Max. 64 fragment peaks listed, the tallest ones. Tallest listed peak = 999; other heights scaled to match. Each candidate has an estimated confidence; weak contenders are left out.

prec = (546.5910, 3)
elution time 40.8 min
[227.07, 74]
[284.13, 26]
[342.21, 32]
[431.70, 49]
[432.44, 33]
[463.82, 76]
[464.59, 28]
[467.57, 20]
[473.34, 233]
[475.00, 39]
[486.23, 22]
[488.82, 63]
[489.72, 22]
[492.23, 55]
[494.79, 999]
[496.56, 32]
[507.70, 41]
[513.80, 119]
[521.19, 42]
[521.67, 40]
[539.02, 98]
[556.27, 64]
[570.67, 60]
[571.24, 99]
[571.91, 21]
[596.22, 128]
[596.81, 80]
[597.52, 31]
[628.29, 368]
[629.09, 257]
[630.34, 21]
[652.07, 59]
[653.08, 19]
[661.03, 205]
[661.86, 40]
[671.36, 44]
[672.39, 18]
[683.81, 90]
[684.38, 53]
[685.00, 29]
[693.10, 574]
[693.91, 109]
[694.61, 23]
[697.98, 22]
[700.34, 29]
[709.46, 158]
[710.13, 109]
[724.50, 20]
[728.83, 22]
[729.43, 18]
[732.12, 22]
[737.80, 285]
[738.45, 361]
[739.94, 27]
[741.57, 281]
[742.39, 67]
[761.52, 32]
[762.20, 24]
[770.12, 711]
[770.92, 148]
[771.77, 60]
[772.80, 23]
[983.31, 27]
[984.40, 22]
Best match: VGPEDVDRVDM[+15.9949]AYR - 99%
Molecular formula: C68H108N20O25S
Calculated mass: 1636.7515 Da
Share of listed intensity explained: 48%
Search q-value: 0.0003
Neutral mass: 1636.751 Da
Fragment matches:
y6: 770.12
y8(2+): 521.19
y9(2+): 571.24
y10(2+): 628.29
y11(2+): 693.10
y12(2+): 741.57
y12(3+): 494.79
y13(3+): 513.80
y4-17: 539.02
y11-18(2+): 683.81

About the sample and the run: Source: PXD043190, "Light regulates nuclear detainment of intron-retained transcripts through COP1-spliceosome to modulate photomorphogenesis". Sample: Arabidopsis thaliana. Peptides were produced with trypsin as the protease. MS/MS on Orbitrap Fusion, fragmentation by HCD. Fragment m/z values are accurate only to about 0.5.